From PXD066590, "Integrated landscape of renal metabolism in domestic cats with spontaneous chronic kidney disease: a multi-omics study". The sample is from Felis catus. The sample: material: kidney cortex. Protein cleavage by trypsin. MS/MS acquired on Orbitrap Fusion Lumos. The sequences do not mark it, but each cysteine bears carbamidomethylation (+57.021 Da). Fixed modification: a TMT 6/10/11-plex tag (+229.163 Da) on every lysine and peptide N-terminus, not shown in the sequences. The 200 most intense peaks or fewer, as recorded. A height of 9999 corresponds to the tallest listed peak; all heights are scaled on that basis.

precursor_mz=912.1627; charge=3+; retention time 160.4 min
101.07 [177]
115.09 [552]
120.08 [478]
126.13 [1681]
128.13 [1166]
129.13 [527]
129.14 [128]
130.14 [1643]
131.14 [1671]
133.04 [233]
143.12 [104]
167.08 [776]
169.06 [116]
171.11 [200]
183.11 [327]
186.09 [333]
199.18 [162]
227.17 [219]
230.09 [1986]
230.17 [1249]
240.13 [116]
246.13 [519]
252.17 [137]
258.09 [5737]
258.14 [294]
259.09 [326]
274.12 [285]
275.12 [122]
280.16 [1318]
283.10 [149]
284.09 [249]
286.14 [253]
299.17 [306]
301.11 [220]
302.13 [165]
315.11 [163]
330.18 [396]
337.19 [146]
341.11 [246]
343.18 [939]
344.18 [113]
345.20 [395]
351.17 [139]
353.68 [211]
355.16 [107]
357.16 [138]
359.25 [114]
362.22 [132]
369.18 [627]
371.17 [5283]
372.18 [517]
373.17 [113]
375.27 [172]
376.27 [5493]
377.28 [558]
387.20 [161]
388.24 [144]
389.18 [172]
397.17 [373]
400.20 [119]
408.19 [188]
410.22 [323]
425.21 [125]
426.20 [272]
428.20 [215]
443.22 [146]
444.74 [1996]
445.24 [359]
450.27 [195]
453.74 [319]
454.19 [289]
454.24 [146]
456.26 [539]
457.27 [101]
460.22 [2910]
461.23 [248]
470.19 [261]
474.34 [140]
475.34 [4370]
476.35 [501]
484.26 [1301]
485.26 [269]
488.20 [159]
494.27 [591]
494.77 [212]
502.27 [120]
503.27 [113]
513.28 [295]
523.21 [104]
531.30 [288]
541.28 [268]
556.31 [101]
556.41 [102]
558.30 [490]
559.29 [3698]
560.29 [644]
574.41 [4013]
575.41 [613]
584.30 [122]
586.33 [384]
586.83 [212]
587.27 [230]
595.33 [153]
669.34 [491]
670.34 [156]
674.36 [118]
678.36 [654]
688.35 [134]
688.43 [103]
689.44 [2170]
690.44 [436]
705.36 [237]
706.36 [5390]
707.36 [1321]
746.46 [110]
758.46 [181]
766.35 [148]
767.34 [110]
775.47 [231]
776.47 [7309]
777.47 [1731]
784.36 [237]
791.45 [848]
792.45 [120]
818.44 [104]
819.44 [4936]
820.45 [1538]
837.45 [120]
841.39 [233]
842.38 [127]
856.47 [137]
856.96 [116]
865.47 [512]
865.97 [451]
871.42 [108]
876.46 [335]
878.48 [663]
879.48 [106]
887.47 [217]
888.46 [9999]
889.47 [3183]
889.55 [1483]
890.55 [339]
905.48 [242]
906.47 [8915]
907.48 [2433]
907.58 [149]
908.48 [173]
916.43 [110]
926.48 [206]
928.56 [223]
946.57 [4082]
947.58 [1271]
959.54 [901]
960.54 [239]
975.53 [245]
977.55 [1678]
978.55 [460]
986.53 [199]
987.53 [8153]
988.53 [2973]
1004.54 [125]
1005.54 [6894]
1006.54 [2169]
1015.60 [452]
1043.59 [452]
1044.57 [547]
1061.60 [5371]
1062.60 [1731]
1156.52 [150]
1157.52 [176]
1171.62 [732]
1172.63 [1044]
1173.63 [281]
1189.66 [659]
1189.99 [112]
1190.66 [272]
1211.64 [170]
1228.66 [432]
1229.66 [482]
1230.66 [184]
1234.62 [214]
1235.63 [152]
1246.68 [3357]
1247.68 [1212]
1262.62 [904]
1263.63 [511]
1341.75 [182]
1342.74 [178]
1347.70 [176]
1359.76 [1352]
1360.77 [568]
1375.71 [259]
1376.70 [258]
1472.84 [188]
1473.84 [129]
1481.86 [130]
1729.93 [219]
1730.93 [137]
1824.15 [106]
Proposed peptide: DDVFLSVPCILGQN(+0.98)GISDVVK - 99%
Elemental formula: C116[13C]8H202N26[15N]2O38S | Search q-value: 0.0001 | Protein match: L-lactate dehydrogenase (LDHA, A0ABI7YCM0) | Location: 314-334 | Order taken from the database: P8-C9
Annotated peaks: 101.07 -> Q immonium, 120.08 -> F immonium, 126.13 -> reporter, 128.13 -> reporter, 129.13 -> reporter, 129.14 -> reporter, 130.14 -> reporter, 131.14 -> reporter, 133.04 -> C(cam) immonium, 143.12 -> internal LG-28, 171.11 -> internal LG, 186.09 -> internal GQ, 199.18 -> internal IL-28, 227.17 -> internal IL, 230.09 -> internal PC-28, 230.17 -> cleaved tag, 240.13 -> internal GIS-18, 246.13 -> internal CI-28, 258.09 -> internal PC, 258.14 -> internal GIS, 259.09 -> internal PC isotope, 274.12 -> internal CI, 286.14 -> internal N(+0.98)GI, 299.17 -> internal LGQ, 301.11 -> internal GQN(+0.98), 302.13 -> internal SDV, 345.20 -> b1, 357.16 -> internal VPC, 359.25 -> y1-17, 371.17 -> internal PCI, 372.18 -> internal PCI isotope, 373.17 -> internal N(+0.98)GIS, 376.27 -> y1, 377.28 -> y1 isotope, 387.20 -> internal CIL, 460.22 -> b2, 461.23 -> b2 isotope, 475.34 -> y2, 476.35 -> y2 isotope, 484.26 -> internal PCIL, 485.26 -> internal PCIL isotope, 541.28 -> b3-18, 559.29 -> b3, 560.29 -> b3 isotope, 574.41 -> y3, 575.41 -> y3 isotope, 586.33 -> y9-18(2+), 586.83 -> y9-18(2+) isotope, 595.33 -> y9(2+), 669.34 -> internal PCILGQ, 670.34 -> internal PCILGQ isotope, 678.36 -> a4, 688.35 -> b4-18, 689.44 -> y4, 690.44 -> y4 isotope, 706.36 -> b4, 707.36 -> b4 isotope, 758.46 -> y5-18, 776.47 -> y5, 777.47 -> y5 isotope, 791.45 -> a5, 792.45 -> a5 isotope, 819.44 -> b5, 820.45 -> b5 isotope, 856.47 -> y14-18(2+), 856.96 -> y14-17(2+), 865.47 -> y14(2+), 865.97 -> y14(2+) isotope, 878.48 -> a6, 879.48 -> a6 isotope, 888.46 -> b6-18, 889.47 -> b6-18 isotope, 889.55 -> y6, 890.55 -> y6 isotope, 906.47 -> b6, 907.48 -> b6 isotope, 908.48 -> b6 2nd isotope, 928.56 -> y7-18, 946.57 -> y7, 947.58 -> y7 isotope, 977.55 -> a7, 978.55 -> a7 isotope, 987.53 -> b7-18, 988.53 -> b7-18 isotope, 1005.54 -> b7, 1006.54 -> b7 isotope, 1043.59 -> y8-18, 1044.57 -> y8-17, 1061.60 -> y8, 1062.60 -> y8 isotope, 1172.63 -> y9-17, 1173.63 -> y9-17 isotope, 1189.66 -> y9, 1190.66 -> y9 isotope, 1228.66 -> y10-18, 1229.66 -> y10-17, 1230.66 -> y10-17 isotope, 1234.62 -> a9, 1235.63 -> a9 isotope, 1246.68 -> y10, 1247.68 -> y10 isotope, 1262.62 -> b9, 1263.63 -> b9 isotope, 1341.75 -> y11-18, 1342.74 -> y11-18 isotope, 1359.76 -> y11, 1360.77 -> y11 isotope, 1375.71 -> b10, 1376.70 -> b10 isotope, 1472.84 -> y12, 1473.84 -> y12 isotope, 1729.93 -> y14, 1730.93 -> y14 isotope